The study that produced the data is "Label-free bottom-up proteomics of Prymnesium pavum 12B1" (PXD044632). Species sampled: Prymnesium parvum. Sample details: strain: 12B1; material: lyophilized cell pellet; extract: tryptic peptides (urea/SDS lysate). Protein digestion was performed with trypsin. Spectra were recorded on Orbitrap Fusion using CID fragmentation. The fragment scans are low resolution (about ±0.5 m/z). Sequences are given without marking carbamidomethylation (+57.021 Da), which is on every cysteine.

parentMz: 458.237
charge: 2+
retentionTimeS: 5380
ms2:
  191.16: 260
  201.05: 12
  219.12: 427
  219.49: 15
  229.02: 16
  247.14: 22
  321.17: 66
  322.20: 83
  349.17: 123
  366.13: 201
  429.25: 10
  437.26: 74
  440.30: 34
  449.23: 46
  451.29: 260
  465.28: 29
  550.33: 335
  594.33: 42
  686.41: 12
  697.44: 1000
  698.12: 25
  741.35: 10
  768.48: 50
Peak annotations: 322.20 y2, 451.29 y3, 550.33 y4, 697.44 y5, 768.48 y6, 219.12 b2, 366.13 b3, 465.28 b4, 594.33 b5, 741.35 b6, 191.16 a2, 437.26 a4, 349.17 y5²⁺ or b3-NH3, 449.23 precursor-H2O²⁺
Best candidate: FAFVEFR
Est. probability: 0.99
Mods: none; Formula: C46H62N10O10; Theoretical neutral mass: 914.4650 Da; Bonds covered: 6 of 6; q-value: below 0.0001